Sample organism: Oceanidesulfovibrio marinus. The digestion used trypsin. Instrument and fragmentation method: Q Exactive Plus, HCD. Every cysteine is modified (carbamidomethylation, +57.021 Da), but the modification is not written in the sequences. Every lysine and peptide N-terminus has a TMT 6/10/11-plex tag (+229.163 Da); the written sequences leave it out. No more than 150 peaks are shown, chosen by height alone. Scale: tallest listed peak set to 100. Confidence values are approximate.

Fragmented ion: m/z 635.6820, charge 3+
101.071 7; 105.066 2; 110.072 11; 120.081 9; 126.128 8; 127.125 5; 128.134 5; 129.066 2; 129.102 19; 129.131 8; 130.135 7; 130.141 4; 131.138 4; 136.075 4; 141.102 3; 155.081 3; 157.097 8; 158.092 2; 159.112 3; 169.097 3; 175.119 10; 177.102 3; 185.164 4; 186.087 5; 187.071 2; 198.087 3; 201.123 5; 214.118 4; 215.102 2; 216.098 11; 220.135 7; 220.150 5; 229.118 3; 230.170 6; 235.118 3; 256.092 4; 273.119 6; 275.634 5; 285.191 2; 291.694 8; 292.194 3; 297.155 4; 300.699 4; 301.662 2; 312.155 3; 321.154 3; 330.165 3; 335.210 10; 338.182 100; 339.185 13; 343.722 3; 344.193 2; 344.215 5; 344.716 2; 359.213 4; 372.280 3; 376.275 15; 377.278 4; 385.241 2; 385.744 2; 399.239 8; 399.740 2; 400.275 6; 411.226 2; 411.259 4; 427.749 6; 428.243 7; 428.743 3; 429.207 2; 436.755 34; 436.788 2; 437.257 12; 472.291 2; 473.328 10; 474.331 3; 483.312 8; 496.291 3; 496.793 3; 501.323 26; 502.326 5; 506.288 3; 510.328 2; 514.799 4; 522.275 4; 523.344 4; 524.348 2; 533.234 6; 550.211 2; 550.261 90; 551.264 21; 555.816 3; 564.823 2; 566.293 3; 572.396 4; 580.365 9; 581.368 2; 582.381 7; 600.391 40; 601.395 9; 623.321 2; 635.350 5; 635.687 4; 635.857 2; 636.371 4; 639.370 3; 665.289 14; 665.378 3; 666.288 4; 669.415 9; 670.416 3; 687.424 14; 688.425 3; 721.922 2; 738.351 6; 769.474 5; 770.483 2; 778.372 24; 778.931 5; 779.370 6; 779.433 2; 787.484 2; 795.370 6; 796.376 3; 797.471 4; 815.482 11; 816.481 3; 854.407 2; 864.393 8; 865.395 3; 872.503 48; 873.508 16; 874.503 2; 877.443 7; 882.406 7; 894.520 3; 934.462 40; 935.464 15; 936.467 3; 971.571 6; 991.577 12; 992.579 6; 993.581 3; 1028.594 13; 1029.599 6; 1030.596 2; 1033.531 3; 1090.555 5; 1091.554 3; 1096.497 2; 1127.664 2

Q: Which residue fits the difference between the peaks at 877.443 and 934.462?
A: Peak-to-peak difference 57.019; matches glycine (G), residue mass 57.021.

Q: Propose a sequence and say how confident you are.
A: GLTVSQGVGVIDPDYR (0.99)

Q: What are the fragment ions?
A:
101.071  immonium Q
126.128  reporter ion
127.125  reporter ion
128.134  reporter ion
129.102  int. GV-28
129.131  reporter ion
130.135  reporter ion
130.141  reporter ion
131.138  reporter ion
136.075  immonium Y
157.097  int. GV
158.092  y1-17
175.119  y1
186.087  int. QG
198.087  int. SQ-18
201.123  int. TV
214.118  int. GVG
216.098  int. SQ
229.118  int. ID
230.170  tag ion
273.119  int. SQG
275.634  y4^2
321.154  y2-17
338.182  y2
339.185  y2 M+1
372.280  a2
400.275  b2
473.328  a3
474.331  a3 M+1
483.312  b3-18
501.323  b3
502.326  b3 M+1
533.234  y4-17
550.261  y4
551.264  y4 M+1
572.396  a4
582.381  b4-18
600.391  b4
601.395  b4 M+1
665.289  y5
666.288  y5 M+1
669.415  b5-18
670.416  b5-18 M+1
687.424  b5
688.425  b5 M+1
778.372  y6
779.370  y6 M+1
787.484  a6
797.471  b6-18
815.482  b6
816.481  b6 M+1
872.503  b7
873.508  b7 M+1
874.503  b7 M+2
877.443  y7
934.462  y8
935.464  y8 M+1
936.467  y8 M+2
971.571  b8
1028.594  b9
1029.599  b9 M+1
1030.596  b9 M+2
1033.531  y9
1090.555  y10
1091.554  y10 M+1
1127.664  b10
Another precursor seems to contribute: EYTDGSVDITVHPGGSLGFK [z=4] - y1 376.275, b2 522.275, y2 523.344, y3 580.365, b3 623.321, b4 738.351, b5 795.370, b6 882.406, y7 894.520, y8 991.577, b8 1096.497